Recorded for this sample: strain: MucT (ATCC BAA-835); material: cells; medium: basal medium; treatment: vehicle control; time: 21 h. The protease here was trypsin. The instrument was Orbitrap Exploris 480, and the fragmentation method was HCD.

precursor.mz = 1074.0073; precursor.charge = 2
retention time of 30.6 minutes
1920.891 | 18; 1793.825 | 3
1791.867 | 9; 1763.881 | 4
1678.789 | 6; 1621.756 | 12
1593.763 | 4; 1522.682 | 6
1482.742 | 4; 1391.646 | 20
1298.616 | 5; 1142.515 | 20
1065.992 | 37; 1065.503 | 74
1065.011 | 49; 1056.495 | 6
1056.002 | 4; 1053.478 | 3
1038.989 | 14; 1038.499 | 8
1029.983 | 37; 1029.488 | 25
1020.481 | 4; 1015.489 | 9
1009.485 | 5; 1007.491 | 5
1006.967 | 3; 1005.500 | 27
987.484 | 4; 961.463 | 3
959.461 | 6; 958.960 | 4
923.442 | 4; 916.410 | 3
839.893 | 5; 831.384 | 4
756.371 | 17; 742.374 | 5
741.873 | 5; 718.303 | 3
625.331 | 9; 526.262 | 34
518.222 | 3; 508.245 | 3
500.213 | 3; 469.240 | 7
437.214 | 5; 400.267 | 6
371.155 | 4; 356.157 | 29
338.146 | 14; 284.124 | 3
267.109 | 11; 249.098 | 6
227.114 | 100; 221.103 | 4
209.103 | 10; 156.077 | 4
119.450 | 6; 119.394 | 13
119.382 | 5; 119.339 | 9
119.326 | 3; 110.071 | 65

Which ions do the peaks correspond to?
227.114 y2 +HA | 356.157 y3 +E | 469.240 y4 +L | 526.262 y5 +G | 625.331 y6 +V | 756.371 y7 +M | 1142.515 y11 | 1298.616 y12 +R | 1482.742 y14 +AL | 741.873 y14++ | 923.442 y17++ +SFE | 958.960 y18++ +A | 1009.485 y19++ +T | 1005.500 b9 | 1391.646 b13 | 1522.682 b14 +M | 1621.756 b15 +V | 1678.789 b16 +G | 839.893 b16++ | 1791.867 b17 +L | 1920.891 b18 +E | 1029.488 b19++ +H | 209.103 y2-H2O | 338.146 y3-H2O | 1593.763 y15-H2O | 284.124 b3-H2O | 371.155 b4-H2O | 518.222 b5-H2O | 718.303 b7-H2O | 831.384 b8-H2O | 987.484 b9-H2O | 1020.481 b19-H2O++ | 1065.011 prec-H2O++ | 1065.503 prec-NH3++ | 249.098 int EH-H2O | 267.109 int EH | 437.214 int GLEH | 110.071 immonium H | 742.374 y14++ M+1 | 959.461 y18++ M+1 | 1029.983 b19++ M+1

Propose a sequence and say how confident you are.
ETASFEALRPSSDMVGLEHA
Match confidence: very strong, 99%

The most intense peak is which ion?
Identity of m/z 227.114: y2 - the last 2 residues (HA), charge 1+.

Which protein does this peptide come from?
30S ribosomal protein S1 (Amuc_0247, B2UME1), residues 526 to 545.

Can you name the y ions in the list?
y2, y3, y4, y5, y6, y7, y11, y12, y14, y17, y18 and y19.

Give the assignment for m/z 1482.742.
m/z 1482.742 is identified as y14, representing the last 14 residues (ALRPSSDMVGLEHA), charge 1+.